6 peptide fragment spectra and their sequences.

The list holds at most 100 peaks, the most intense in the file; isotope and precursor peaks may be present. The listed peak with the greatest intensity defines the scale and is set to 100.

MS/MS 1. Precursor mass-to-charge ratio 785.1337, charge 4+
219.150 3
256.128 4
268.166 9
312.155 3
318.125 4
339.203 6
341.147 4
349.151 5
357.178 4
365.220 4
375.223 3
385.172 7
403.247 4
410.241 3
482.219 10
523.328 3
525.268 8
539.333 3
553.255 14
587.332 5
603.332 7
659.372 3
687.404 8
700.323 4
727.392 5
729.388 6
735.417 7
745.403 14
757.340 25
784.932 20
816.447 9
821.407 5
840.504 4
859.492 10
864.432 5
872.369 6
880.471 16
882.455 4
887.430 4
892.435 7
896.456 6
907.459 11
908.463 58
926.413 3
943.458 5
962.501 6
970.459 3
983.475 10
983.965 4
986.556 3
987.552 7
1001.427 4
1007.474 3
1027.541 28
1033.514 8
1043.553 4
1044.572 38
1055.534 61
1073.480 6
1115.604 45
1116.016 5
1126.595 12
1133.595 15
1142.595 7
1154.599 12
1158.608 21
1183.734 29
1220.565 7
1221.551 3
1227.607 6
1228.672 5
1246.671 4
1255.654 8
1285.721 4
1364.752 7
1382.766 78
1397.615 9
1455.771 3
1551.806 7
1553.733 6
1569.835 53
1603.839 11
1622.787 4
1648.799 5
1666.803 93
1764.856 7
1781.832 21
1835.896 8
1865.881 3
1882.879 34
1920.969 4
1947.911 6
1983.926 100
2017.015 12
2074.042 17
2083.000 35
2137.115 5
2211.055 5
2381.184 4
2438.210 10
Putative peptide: VFRPSGTYFVTTDIRPLGEEDGFAFC[+57.0215]R
How sure: 99%
Could also be: none close
Mods: carbamidomethylation on C26 | Formula: C142H209N37O42S | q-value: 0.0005 | Protein: N-succinyldiaminopimelate aminotransferase DapC (dapC, A0ABY3Z2N7) | Organism: Streptomyces rimosus
Peak labels: y_17 at 1983.926, y_14 at 1666.803, b_9 at 1055.534, b_8 at 908.463, y_18 at 2083.000, y_16 at 1882.879, a_9 at 1027.541, y_6 at 757.340, y_15 at 1781.832, a_8 at 880.471, b_20²⁺ at 1133.595, y_4 at 553.255, b_7 at 745.403, b_10 at 1154.599, y_17-H2O²⁺ at 983.475, y_3 at 482.219, b_22 at 2438.210, y_12 at 1397.615, internal PLG at 268.166, b_11 at 1255.654, y_7 at 872.369, y_13 at 1553.733, b_5 at 587.332, b_7-H2O at 727.392, y_14-H2O at 1648.799, b_19 at 2137.115, y_5 at 700.323, b_21 at 2381.184, y_2-NH3 at 318.125, y_17-NH3²⁺ at 983.965, b_3 at 403.247, y_8 at 1001.427, a_2 at 219.150

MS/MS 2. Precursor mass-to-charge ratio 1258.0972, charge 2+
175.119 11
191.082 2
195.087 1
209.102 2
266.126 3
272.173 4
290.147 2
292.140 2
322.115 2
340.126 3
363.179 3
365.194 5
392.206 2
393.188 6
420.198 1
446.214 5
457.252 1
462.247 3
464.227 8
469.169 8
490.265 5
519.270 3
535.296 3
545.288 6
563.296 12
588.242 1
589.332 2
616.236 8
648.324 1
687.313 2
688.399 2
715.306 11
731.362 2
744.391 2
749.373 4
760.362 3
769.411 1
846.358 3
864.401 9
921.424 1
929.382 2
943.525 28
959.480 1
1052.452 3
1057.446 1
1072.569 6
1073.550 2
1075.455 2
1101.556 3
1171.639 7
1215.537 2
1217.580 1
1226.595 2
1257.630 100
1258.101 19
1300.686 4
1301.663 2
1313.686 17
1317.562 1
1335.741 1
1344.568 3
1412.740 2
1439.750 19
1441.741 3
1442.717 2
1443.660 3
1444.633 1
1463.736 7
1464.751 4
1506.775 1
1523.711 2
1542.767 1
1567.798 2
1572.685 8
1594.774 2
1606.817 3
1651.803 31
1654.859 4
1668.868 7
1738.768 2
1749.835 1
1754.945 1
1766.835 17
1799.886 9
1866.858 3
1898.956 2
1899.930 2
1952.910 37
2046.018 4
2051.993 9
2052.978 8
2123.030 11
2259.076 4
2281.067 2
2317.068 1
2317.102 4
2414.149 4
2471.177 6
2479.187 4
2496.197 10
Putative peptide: TPGHAVWDGMYEVEPGTVVTVDR
How sure: 99%
Could also be: none close
Mods: none | Formula: C111H167N29O36S | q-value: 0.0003 | Protein: asparagine synthase (glutamine-hydrolyzing) (asnO5, A0ABY3ZD70) | Organism: Streptomyces rimosus
Peak labels: y_17 at 1952.910, y_15 at 1651.803, y_9 at 943.525, parent²⁺ at 1258.101, y_16 at 1766.835, b_6 at 563.296, y_19 at 2123.030, y_1 at 175.119, b_8 at 864.401, y_18 at 2051.993, b_14 at 1572.685, b_5 at 464.227, y_13 at 1463.736, y_11 at 1171.639, y_10 at 1072.569, b_6-H2O at 545.288, b_4 at 393.188, y_4 at 490.265, b_5-H2O at 446.214, a_4 at 365.194, y_13 isotope at 1464.751, y_12 at 1300.686, y_22 at 2414.149, b_7 at 749.373, y_21 at 2317.102, b_12 at 1344.568, b_13 at 1443.660, internal PGHAV at 462.247, internal GHA at 266.126, internal PGHA at 363.179, b_10 at 1052.452, a_6 at 535.296, b_7-H2O at 731.362, y_14 at 1594.774, internal HA at 209.102, b_11 at 1215.537, y_6 at 688.399, y_5 at 589.332, y_2 at 290.147, internal PGH at 292.140, internal GH at 195.087, internal PGHAVW at 648.324, b_9 at 921.424

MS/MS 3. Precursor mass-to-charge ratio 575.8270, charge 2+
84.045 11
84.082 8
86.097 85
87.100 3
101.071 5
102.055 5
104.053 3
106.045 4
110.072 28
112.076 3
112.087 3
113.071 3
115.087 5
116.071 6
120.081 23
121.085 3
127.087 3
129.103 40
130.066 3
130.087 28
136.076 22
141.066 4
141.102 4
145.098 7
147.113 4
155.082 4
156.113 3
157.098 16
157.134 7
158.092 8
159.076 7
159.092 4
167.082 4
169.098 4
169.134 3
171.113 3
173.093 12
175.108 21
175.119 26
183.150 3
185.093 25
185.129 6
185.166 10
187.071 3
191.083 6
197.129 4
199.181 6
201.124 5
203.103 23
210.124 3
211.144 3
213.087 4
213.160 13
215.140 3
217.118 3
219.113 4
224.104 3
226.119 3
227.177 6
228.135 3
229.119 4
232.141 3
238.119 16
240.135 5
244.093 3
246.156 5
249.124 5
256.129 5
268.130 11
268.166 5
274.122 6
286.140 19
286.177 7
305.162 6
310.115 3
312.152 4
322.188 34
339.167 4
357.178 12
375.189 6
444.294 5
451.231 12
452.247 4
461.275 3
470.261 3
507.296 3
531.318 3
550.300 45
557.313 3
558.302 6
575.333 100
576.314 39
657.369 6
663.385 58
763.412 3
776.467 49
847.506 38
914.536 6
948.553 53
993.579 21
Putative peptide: TTTALLVEFR
How sure: 99%
Could also be: none close
Mods: none | Formula: C52H87N13O16 | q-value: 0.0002 | Protein: D-lactate dehydrogenase (cytochrome) (SRIMR7_04535, A0ABY3YUR1) | Organism: Streptomyces rimosus
Peak labels: L/I immonium at 86.097, y_5 at 663.385, y_8 at 948.553, y_6 at 776.467, y_4 at 550.300, y_7 at 847.506, y_2 at 322.188, y_1 at 175.119, b_2-H2O at 185.093, b_2 at 203.103, F immonium at 120.081, a_2 at 175.108, b_3-H2O at 286.140, internal LV at 213.160, y_3 at 451.231, b_4-H2O at 357.178, internal TA at 173.093, E-H2O immonium at 84.045, internal LV-CO at 185.166, y_1-NH3 at 158.092, internal AL-CO at 157.134, internal TA-CO at 145.098, internal TAL at 286.177, y_2-NH3 at 305.162, b_4 at 375.189, internal LL-CO at 199.181, internal AL at 185.129, internal LL at 227.177, internal TAL-H2O at 268.166, E immonium at 102.055, internal VE-CO at 201.124, internal VE at 229.119, internal TA-H2O at 155.082, L/I immonium isotope at 87.100, R-NH3 immonium at 112.087, b_5-H2O at 470.261, F immonium isotope at 121.085

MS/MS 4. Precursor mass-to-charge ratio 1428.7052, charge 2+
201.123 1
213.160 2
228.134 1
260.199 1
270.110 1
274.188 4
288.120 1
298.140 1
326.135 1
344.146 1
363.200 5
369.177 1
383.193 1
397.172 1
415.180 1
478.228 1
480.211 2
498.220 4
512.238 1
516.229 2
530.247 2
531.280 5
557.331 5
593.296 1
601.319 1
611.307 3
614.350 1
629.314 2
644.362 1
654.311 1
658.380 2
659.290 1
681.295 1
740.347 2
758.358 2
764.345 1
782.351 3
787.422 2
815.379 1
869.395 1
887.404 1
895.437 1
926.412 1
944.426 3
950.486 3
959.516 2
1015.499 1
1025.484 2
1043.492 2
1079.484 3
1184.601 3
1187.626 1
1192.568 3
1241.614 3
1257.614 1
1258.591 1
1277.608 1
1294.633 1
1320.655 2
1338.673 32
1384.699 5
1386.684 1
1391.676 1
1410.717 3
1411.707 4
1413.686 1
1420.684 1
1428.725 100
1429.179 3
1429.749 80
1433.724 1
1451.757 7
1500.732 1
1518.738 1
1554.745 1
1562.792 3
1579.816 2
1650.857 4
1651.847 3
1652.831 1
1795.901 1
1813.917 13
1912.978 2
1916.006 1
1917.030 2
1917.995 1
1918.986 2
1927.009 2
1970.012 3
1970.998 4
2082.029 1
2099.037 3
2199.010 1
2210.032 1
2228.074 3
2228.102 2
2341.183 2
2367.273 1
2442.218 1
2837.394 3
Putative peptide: EVDATLEEGVYAQLPGPHYETPAEIK
How sure: 99%
Could also be: none close
Mods: none | Formula: C128H194N30O44 | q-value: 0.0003 | Protein: Purine nucleoside phosphorylase (punA, A0ABY3Z032) | Organism: Streptomyces rimosus
Peak labels: y_12 at 1338.673, y_16 at 1813.917, y_13 at 1451.757, y_5 at 557.331, y_15 at 1650.857, b_5-H2O at 498.220, y_19 at 2099.037, y_14-NH3 at 1562.792, b_9 at 944.426, b_6-H2O at 611.307, y_18 at 1970.012, y_10 at 1184.601, y_11 at 1241.614, y_15 isotope at 1651.847, y_8 at 950.486, y_20 at 2228.074, y_6 at 658.380, y_12-H2O at 1320.655, y_14 at 1579.816, b_10 at 1043.492, b_10-H2O at 1025.484, b_7-H2O at 740.347, y_17 at 1912.978, b_6 at 629.314, b_5 at 516.229, b_7 at 758.358, y_7 at 787.422, y_21 at 2341.183, b_9-H2O at 926.412, b_8 at 887.404, b_3-H2O at 326.135, b_4 at 415.180, y_2 at 260.199, y_22 at 2442.218, internal DAT-H2O at 270.110, b_14 at 1518.738, b_8-H2O at 869.395, internal PAE at 298.140, internal DAT at 288.120, y_16-H2O at 1795.901, b_4-H2O at 397.172, b_3 at 344.146, b_20 at 2199.010, b_14-H2O at 1500.732, y_19-NH3 at 2082.029, b_12 at 1277.608, y_13-H2O at 1433.724, a_10 at 1015.499, a_6 at 601.319, a_2 at 201.123

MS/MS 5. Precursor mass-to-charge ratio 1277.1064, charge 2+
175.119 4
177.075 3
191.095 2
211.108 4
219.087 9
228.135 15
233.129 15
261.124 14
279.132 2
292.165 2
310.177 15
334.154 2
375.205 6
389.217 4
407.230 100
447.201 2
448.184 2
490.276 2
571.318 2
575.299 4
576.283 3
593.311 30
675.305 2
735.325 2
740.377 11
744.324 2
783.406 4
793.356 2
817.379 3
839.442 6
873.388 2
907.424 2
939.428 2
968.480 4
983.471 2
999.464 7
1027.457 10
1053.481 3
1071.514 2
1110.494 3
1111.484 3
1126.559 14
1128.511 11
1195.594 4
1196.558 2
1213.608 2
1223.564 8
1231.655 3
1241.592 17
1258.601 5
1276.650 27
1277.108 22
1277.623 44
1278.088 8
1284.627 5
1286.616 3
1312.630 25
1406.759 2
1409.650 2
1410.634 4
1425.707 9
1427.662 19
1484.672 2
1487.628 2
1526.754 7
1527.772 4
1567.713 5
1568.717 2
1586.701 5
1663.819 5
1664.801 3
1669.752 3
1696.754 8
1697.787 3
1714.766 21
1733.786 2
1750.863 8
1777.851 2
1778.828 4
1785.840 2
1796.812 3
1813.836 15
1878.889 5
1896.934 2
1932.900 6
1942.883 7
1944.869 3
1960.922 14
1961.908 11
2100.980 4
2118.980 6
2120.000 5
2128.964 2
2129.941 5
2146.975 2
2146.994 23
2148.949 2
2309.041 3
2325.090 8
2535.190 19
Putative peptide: VQFANDTNHTLADGTEVFWPYK
How sure: 99%
Could also be: none close
Mods: none | Formula: C117H165N29O36 | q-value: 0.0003 | Protein: 2-oxoglutarate oxidoreductase subunit KorA (korA2, A0ABY3Z3J2) | Organism: Streptomyces rimosus
Peak labels: y_3 at 407.230, y_4 at 593.311, b_12 at 1312.630, parent²⁺ at 1277.108, b_16 at 1714.766, b_13 at 1427.662, b_11 at 1241.592, b_2 at 228.135, b_17 at 1813.836, y_2 at 310.177, internal PY-CO at 233.129, y_9 at 1126.559, internal PY at 261.124, b_18 at 1960.922, y_5 at 740.377, b_10 at 1128.511, b_18 isotope at 1961.908, b_9 at 1027.457, y_12 at 1425.707, b_11-H2O at 1223.564, b_16-H2O at 1696.754, b_18-H2O at 1942.883, y_13 at 1526.754, a_9 at 999.464, a_19 at 2118.980, b_3 at 375.205, a_18 at 1932.900, y_6 at 839.442, a_12 at 1284.627, y_16 at 1878.889, b_19-NH3 at 2129.941, a_19 isotope at 2120.000, b_15-H2O at 1567.713, y_14 at 1663.819, b_2-NH3 at 211.108, b_13-NH3 at 1410.634, y_7 at 968.480, y_3-H2O at 389.217, y_4-H2O at 575.299, y_20-NH3 at 2309.041, b_10-NH3 at 1111.484, b_10-H2O at 1110.494, y_4-NH3 at 576.283, b_17-NH3 at 1796.812, internal FW at 334.154, internal WPY at 447.201, b_14 at 1484.672, b_6 at 675.305, b_8-NH3 at 873.388, b_15²⁺ at 793.356, y_2-H2O at 292.165, b_13-H2O at 1409.650, y_15 at 1777.851, b_19-H2O at 2128.964, a_17 at 1785.840, b_19 at 2146.975, b_15-H2O isotope at 1568.717, b_17²⁺ at 907.424, internal FAND at 448.184

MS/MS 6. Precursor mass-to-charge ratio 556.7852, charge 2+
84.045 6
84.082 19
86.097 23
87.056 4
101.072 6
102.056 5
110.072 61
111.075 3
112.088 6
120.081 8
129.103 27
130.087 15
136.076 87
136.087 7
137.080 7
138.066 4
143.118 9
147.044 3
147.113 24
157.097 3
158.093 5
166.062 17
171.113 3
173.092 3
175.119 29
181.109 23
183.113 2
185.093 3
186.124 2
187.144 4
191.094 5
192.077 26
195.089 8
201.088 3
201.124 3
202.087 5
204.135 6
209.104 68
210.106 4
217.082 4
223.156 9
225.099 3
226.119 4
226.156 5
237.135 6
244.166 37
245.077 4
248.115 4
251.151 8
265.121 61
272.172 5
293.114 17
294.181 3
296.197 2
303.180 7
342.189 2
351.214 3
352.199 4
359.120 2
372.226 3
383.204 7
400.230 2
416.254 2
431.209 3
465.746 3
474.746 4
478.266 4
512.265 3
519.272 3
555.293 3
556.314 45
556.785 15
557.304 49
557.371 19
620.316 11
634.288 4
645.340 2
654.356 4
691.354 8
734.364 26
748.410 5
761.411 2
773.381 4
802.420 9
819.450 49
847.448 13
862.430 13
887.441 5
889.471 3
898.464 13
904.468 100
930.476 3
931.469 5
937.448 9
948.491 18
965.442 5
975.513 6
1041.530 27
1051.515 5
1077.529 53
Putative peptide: AHGINTAC[+57.0215]LR
How sure: 99%
Could also be: none close
Mods: carbamidomethylation on C8 | Formula: C45H77N17O14S | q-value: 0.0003 | Protein: UDP-glucose 4-epimerase (galE3, A0ABY3Z6Q0) | Organism: Streptomyces rimosus
Peak labels: y_8 at 904.468, b_2 at 209.104, H immonium at 110.072, y_1 at 175.119, y_9 at 1041.530, y_6 at 734.364, L/I immonium at 86.097, a_2 at 181.109, parent²⁺ at 556.785, y_7 at 847.448, y_5 at 620.316, R-NH3 immonium at 112.088, y_1-NH3 at 158.093, b_2-H2O at 191.094, y_8-NH3 at 887.441, b_2 isotope at 210.106, N immonium at 87.056, b_3-H2O at 248.115, y_3-NH3 at 431.209, y_4 at 519.272, y_9-H2O²⁺ at 512.265, H immonium isotope at 111.075

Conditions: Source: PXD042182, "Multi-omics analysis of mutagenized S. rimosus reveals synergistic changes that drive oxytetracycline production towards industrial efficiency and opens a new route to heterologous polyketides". Species of origin: Streptomyces rimosus subsp. rimosus. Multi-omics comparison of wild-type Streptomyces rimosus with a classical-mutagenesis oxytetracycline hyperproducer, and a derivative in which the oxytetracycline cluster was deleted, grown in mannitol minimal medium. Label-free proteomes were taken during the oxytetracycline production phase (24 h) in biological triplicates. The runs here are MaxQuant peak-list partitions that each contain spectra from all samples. Digestion of the proteins employed trypsin. The instrument was Q Exactive HF. Fragments with a clear isotope pattern were recalculated as singly charged ions.